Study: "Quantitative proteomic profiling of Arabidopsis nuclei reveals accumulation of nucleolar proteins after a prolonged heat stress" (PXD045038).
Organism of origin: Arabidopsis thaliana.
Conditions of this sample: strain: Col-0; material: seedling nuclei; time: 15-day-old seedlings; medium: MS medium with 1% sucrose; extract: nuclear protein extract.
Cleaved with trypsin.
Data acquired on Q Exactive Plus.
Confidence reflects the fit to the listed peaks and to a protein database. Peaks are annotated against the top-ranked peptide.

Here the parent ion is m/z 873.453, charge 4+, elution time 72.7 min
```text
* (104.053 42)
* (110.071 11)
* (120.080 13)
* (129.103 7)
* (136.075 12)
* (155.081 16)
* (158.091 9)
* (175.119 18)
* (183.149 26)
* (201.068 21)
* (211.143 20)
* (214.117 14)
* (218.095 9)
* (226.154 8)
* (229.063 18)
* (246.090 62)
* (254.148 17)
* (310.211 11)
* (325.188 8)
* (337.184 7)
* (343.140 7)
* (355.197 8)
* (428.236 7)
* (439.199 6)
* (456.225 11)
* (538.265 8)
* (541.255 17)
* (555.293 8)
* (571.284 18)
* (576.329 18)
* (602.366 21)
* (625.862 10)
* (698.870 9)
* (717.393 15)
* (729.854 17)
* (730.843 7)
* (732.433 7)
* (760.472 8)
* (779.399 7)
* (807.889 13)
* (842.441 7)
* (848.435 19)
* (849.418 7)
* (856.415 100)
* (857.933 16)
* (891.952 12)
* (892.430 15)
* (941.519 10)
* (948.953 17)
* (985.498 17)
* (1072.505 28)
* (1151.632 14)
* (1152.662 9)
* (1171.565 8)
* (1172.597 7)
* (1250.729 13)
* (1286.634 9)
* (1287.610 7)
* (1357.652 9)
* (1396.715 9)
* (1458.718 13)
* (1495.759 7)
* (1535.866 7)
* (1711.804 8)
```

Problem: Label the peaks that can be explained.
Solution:
- 175.119: y1 +R
- 602.366: y6
- 717.393: y7 +D
- 848.435: y8 +M
- 985.498: y9 +H
- 1072.505: y10 +S
- 1286.634: y12 +DV
- 1357.652: y13 +A
- 1458.718: y14 +T
- 729.854: y14++
- 779.399: y15++ +V
- 807.889: y16++ +G
- 856.415: y17++ +P
- 571.284: y17+++
- 891.952: y18++ +A
- 948.953: y19++ +N
- 246.090: b2 +MN
- 343.140: b3 +P
- 456.225: b4 +L
- 555.293: b5 +V
- 1396.715: b12
- 698.870: b12++
- 1495.759: b28++
- 158.091: y1-NH3
- 229.063: b2-NH3
- 439.199: b4-NH3
- 538.265: b5-NH3
- 218.095: a2
- 428.236: a4
- 155.081: int. PG
- 183.149: int. PL-CO
- 211.143: int. PL
- 214.117: int. VN
- 254.148: int. PGV
- 310.211: int. PLV
- 325.188: int. NPL
- 355.197: int. PGVT
- 104.053: imm(M)
- 110.071: imm(H)
- 136.075: imm(Y)

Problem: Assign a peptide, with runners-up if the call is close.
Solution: MNPLVSLLHLYDVVNAPGVTADVSHMDTGAVVR
Assignment confidence: firm
Other contenders: none in contention

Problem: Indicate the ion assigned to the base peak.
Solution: m/z 856.415, ion y17++, the last 17 residues (PGVTADVSHMDTGAVVR), charge 2+.

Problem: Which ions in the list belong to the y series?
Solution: y1, y6, y7, y8, y9, y10, y12, y13, y14, y15, y16, y17, y18 and y19.